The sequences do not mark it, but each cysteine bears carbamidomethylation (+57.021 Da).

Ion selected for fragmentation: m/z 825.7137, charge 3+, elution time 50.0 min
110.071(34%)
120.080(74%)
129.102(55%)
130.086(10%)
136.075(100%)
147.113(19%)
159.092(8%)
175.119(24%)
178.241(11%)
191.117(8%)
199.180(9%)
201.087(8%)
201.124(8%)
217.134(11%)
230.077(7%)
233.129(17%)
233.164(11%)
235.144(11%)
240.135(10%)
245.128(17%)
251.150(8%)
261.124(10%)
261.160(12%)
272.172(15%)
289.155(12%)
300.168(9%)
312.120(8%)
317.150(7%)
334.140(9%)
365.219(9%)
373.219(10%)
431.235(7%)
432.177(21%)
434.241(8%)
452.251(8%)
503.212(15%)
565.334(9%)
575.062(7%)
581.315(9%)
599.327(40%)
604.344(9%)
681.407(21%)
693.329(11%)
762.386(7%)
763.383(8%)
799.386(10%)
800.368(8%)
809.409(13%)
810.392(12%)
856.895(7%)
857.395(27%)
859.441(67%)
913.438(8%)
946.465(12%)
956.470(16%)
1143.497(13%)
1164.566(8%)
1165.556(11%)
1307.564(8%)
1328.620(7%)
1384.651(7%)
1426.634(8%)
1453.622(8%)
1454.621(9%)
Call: YDVDGLHIDDYFYPYPAAGQR
Match probability: 0.90
Modifications: none; Elemental formula: C115H155N27O35; Intensity explained: 42%; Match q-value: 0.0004; Measured neutral mass: 2474.119 Da
Annotated peaks:
175.119: y1
431.235: y4
599.327: y6
300.168: y6^2
762.386: y7
859.441: y8
800.368: b7
913.438: b8
1143.497: b10
1453.622: b12
240.135: int PAA
110.071: imm(H)
120.080: imm(F)
136.075: imm(Y)
1454.621: b12 13C

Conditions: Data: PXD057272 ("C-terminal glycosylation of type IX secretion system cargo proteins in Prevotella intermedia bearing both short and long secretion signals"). Source organism: Prevotella intermedia ATCC 25611 = DSM 20706. Sample conditions: strain: ATCC 25611; medium: brain-heart infusion and tryptic soy broth with hemin, vitamin K and cysteine; time: 24 h growth. The digestion used trypsin. The spectra were recorded on Orbitrap Fusion Lumos.